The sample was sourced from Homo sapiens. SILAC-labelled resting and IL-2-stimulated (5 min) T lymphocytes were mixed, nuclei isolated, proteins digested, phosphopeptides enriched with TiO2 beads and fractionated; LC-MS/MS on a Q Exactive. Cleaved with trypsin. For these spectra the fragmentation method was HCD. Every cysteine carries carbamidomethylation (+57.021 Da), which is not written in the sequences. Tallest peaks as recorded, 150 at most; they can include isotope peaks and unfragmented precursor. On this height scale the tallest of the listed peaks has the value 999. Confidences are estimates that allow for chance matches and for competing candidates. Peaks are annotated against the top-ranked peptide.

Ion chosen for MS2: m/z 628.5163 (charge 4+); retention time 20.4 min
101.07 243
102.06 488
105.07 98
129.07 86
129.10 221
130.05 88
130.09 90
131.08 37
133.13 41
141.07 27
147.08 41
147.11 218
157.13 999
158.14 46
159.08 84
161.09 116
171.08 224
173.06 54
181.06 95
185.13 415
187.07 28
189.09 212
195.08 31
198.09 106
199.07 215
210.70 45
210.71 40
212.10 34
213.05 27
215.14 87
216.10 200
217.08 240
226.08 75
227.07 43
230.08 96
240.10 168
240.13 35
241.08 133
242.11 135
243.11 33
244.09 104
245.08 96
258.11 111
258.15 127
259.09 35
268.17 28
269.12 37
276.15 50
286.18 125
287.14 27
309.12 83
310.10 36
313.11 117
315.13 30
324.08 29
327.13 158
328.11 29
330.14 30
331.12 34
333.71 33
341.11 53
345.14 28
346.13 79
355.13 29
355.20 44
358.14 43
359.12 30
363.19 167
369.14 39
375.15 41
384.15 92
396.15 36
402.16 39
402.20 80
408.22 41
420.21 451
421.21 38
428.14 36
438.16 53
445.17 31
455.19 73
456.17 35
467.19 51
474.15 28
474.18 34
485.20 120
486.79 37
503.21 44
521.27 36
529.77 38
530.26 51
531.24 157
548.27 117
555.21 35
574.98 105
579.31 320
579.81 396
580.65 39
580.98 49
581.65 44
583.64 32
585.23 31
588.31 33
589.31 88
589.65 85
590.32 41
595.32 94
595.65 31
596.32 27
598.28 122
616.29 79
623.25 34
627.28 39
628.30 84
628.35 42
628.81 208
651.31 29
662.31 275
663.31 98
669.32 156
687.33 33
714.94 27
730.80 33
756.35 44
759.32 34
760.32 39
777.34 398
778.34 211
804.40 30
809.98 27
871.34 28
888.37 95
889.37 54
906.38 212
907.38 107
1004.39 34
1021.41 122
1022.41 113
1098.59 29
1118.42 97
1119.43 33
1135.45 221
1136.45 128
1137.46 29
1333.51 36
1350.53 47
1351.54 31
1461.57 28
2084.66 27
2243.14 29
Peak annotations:
a2	157.13
immonium E	102.06
y4	420.21
b2	185.13
y7	777.34
y6	662.31
immonium Q	101.07
internal SE	217.08
internal TS-H2O	171.08
y1-H2O	129.10
y10	1135.45
y1	147.11
internal SE-H2O	199.07
y8	906.38
internal TS	189.09
y7 iso1	778.34
internal QS	216.10
internal EQ-H2O	240.10
y3	363.19
internal EQS-H2O	327.13
y5-NH3	531.24
b8-H2O	669.32
internal EE-H2O	241.08
y10 iso1	1136.45
y2-H2O	258.15
b3	286.18
b7-H2O	598.28
y9	1021.41
y5	548.27
internal TS-CO	161.09
y9 iso1	1022.41
internal EQ	258.11
y8 iso1	907.38
internal QS-H2O	198.09
internal ADG	244.09
y6 iso1	663.31
y10-NH3	1118.42
internal DE	245.08
internal ND	230.08
y8-H2O	888.37
y1-NH3	130.09
internal LT	215.14
internal GA	129.07
internal SA	159.08
y4-H2O	402.20
b7	616.29
internal SEE	346.13
y8-H2O iso1	889.37
internal DG	173.06
internal NDE-H2O	341.11
y5-H2O	530.26
y2	276.15
y12	1350.53
a2 iso1	158.14
b9-H2O	756.35
b4-H2O	355.20
internal DE-H2O	227.07
internal QND	358.14
internal TSAD	375.15
internal QGSE	402.16
y7-NH3	760.32
y4 iso1	421.21
internal SA-CO	131.08
y12-NH3	1333.51
internal EE	259.09
y11-H2O++	623.25
y9-NH3	1004.39
y7-H2O	759.32
internal SADG	331.12
internal SEEQ	474.18
b8	687.33
y10-NH3 iso1	1119.43
y13-H2O++	730.80
internal QN	243.11
internal SQND	445.17
y12 iso1	1351.54
internal NDE	359.12
internal SQN	330.14
internal ADGA	315.13
internal SEE-H2O	328.11
internal AD	187.07
internal EQS	345.14
internal NDED	474.15
y13-NH3	1461.57
b3-H2O	268.17
internal SA-H2O	141.07
Proposed peptide: ALTSADGASEEQSQNDEDNQGSEK selected as M+1 - 90%
Mods: none
Formula: C96H152N30O49
Monoisotopic mass: 2509.0324 Da
From protein: Small ribosomal subunit protein mS27 (MRPS27, Q92552)
Position in protein: 289-312
Species: Homo sapiens
Observed mass: 2510.036 Da (M+1 peak)